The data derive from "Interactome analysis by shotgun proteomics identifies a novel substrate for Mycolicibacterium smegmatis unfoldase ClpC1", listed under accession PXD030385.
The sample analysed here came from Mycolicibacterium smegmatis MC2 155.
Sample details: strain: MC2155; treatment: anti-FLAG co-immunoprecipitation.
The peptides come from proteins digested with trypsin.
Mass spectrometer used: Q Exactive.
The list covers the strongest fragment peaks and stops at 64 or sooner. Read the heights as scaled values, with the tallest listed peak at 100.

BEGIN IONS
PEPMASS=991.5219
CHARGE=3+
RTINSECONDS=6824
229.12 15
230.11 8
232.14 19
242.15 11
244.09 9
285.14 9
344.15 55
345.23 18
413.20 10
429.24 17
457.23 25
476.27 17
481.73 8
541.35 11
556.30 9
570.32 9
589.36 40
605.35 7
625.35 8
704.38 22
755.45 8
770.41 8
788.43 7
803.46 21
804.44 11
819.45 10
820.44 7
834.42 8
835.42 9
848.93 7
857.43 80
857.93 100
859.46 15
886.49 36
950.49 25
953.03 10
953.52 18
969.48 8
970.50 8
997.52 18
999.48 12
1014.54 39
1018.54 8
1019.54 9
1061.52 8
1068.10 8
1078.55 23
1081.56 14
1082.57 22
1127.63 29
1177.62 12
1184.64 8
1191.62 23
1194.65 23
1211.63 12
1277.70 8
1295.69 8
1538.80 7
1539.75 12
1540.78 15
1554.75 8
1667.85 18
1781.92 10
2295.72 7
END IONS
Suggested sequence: IDDIIVFHQLTQDEIIQM(+15.99)VDLMIGR isolated at M+1
P(correct): 0.99
Chemical formula: C131H215N33O41S2
Monoisotopic mass: 2970.5195 Da
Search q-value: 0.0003
Protein: ATP-dependent Clp protease ATP-binding subunit ClpC1 (clpC1, A0R574)
Organism: Mycolicibacterium smegmatis
Order taken from the database: I1-D2, V6-H8, Q9-L10, Q12-D13, G24-R25
Fragment assignments: y2 (232.14), y3 (345.23), y4 (476.27), y5 (589.36), y6 (704.38), y7 (803.46), y8 (950.49), y9 (1078.55), y10 (1191.62), b2 (229.12), b3 (344.15), b4 (457.23), b5 (570.32), b8 (953.52), b10 (1194.65), b11 (1295.69), b13 (1538.80), b14 (1667.85), b14++ (834.42), y8-CH4SO (886.49), y9-CH4SO (1014.54), y9-NH3 (1061.52), y10-CH4SO (1127.63), b10-NH3 (1177.62), b11-H2O (1277.70), a4 (429.24), TQ internal (230.11), QL internal (242.15), QD internal (244.09), FH internal (285.14), FHQ internal (413.20)